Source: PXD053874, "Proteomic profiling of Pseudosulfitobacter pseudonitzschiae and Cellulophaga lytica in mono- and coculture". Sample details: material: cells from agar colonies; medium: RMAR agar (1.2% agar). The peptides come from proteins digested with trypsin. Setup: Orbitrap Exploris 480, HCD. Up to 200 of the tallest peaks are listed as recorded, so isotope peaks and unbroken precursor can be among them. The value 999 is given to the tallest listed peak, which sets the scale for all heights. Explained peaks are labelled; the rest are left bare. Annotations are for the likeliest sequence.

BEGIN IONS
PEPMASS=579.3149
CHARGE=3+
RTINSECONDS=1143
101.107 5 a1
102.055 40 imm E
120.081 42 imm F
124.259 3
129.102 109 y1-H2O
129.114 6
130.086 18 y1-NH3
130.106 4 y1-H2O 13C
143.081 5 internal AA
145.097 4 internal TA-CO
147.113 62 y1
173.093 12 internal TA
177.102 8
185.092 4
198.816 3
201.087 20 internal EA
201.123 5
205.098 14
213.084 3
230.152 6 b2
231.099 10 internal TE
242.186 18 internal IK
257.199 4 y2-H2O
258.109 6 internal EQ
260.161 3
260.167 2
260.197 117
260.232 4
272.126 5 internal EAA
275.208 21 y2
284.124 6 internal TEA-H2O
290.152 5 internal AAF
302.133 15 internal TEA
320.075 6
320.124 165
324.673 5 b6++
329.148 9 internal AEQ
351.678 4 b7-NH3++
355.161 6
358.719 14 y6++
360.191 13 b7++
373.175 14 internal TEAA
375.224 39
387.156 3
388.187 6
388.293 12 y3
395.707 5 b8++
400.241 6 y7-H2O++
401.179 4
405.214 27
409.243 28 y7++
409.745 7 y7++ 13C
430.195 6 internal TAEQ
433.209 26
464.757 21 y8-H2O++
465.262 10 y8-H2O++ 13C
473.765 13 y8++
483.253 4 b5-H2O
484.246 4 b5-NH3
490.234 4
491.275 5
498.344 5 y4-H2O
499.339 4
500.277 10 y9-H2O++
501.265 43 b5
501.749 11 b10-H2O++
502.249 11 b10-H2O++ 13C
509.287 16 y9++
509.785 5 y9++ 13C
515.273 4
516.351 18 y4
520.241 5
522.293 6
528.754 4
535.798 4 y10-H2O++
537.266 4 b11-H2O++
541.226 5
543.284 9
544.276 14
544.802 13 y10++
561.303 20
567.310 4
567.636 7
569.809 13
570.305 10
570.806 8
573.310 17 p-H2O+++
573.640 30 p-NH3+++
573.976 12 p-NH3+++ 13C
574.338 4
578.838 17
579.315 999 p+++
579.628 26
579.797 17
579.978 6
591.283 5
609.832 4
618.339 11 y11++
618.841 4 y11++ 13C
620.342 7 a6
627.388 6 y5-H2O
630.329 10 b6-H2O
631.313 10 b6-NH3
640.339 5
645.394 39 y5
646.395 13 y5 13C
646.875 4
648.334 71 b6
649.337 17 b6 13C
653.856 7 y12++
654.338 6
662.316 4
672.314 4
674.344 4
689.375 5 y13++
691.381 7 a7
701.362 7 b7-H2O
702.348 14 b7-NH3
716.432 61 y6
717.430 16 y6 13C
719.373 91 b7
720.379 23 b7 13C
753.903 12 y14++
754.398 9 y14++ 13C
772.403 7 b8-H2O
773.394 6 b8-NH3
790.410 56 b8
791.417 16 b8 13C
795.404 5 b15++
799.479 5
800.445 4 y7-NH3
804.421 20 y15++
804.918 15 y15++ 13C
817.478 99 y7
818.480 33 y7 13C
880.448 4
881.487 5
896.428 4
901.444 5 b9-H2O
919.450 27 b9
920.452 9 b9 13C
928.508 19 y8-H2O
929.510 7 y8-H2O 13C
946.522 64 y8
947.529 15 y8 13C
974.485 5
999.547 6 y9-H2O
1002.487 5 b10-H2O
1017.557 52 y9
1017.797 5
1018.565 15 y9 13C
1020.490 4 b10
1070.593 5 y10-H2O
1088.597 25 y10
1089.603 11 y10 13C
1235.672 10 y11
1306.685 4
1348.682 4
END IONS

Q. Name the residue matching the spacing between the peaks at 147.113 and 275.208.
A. The gap comes to 128.095. The residue that fits is lysine (K), residue mass 128.095.

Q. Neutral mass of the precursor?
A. 1734.923 Da, which is the difference m/z − 1.00728 multiplied by 3.

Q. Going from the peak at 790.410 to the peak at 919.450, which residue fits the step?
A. The gap equals 129.040 and corresponds to glutamate (E), which has a residue mass of 129.043.

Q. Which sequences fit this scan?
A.
#1 KTEAAFAAETAEQIKK - 0.99

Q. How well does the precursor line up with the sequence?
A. By calculation the m/z is 579.3123, which means an error of +4.4 ppm.

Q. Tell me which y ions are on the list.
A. y1, y2, y3, y4, y5, y6, y7, y8, y9, y10, y11, y12, y13, y14 and y15.

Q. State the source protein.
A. peptidylprolyl isomerase (Celly_0268, F0RH65, Cellulophaga lytica), residues 246 to 261.